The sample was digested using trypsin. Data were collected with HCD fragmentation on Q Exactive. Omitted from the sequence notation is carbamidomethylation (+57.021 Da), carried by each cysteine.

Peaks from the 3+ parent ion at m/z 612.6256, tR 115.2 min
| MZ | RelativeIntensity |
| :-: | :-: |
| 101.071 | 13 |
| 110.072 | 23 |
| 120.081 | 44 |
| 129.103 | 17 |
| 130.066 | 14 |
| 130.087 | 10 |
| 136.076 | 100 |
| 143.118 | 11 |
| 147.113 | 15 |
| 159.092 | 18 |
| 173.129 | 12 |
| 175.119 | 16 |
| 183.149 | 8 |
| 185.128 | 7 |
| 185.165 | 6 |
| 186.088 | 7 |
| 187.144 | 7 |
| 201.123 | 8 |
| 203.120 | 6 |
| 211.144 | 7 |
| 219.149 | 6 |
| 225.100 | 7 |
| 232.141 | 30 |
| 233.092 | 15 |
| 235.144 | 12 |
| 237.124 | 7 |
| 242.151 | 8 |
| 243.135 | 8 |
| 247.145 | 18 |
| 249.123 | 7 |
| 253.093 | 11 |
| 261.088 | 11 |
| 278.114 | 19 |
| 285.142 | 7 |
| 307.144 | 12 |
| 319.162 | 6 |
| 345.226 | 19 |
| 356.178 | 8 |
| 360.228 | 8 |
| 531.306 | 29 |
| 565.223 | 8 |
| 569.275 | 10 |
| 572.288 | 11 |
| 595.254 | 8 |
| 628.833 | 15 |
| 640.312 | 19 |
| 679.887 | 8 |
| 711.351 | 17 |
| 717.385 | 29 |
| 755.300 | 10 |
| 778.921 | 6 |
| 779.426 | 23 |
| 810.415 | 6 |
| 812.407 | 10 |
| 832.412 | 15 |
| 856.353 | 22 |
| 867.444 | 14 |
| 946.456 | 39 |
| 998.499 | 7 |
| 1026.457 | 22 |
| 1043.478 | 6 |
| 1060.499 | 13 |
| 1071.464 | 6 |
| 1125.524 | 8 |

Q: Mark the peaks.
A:
y1 +K: 147.113
y2 +C: 307.144
y4 +EE: 565.223
y5 +W[Trp->Kynurenin]: 755.300
y6 +T: 856.353
y8 +GL: 1026.457
y9 +V: 1125.524
b2 +LP: 211.144
b6: 569.275
b7 +A: 640.312
b8 +A: 711.351
b9 +V: 810.415
b10 +G: 867.444
y1-H2O: 129.103
y1-NH3: 130.087
a2: 183.149
int(AAV): 242.151
imm. W: 159.092

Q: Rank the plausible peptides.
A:
* LPPGGM[Oxidation]AAVGLTW[Trp->Kynurenin]EECK (90%)